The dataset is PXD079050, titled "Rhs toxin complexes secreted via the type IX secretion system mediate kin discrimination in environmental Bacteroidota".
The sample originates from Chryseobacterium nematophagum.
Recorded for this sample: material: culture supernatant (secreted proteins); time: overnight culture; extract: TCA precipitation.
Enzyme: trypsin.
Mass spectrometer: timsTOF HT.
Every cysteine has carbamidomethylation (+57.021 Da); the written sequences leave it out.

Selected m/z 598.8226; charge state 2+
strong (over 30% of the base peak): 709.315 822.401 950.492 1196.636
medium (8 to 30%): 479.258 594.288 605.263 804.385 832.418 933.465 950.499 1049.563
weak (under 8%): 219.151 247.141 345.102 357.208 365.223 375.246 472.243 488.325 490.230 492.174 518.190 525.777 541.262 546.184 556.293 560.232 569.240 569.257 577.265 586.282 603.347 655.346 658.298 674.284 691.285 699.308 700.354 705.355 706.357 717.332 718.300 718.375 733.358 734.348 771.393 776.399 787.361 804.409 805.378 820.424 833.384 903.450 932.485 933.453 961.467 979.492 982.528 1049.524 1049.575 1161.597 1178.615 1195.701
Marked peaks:
| m/z | ion |
|---|---|
| 365.223 | y3 +FAK |
| 479.258 | y4 +N |
| 594.288 | y5 +D |
| 709.315 | y6 +D |
| 822.401 | y7 +I |
| 950.492 | y8 +K |
| 1049.563 | y9 +V |
| 247.141 | b2 +FV |
| 375.246 | b3 +K |
| 488.325 | b4 +I |
| 603.347 | b5 +D |
| 718.375 | b6 +D |
| 832.418 | b7 +N |
| 979.492 | b8 +F |
| 577.265 | y5-NH3 |
| 804.385 | y7-H2O |
| 805.378 | y7-NH3 |
| 932.485 | y8-H2O |
| 933.465 | y8-NH3 |
| 700.354 | b6-H2O |
| 961.467 | b8-H2O |
| 219.151 | a2 |
| 1196.636 | precursor |
| 345.102 | DDN internal |
| 472.243 | KIDD internal |
| 492.174 | DDNF internal |
Top candidate: FVKIDDNFAK (99%)
Mods: none
Theoretical neutral mass: 1195.6237 Da
Error: +5.8 ppm
Explained intensity: 75%
Bond coverage: 8 of 9
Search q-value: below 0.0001
Order taken from the database: A9-K10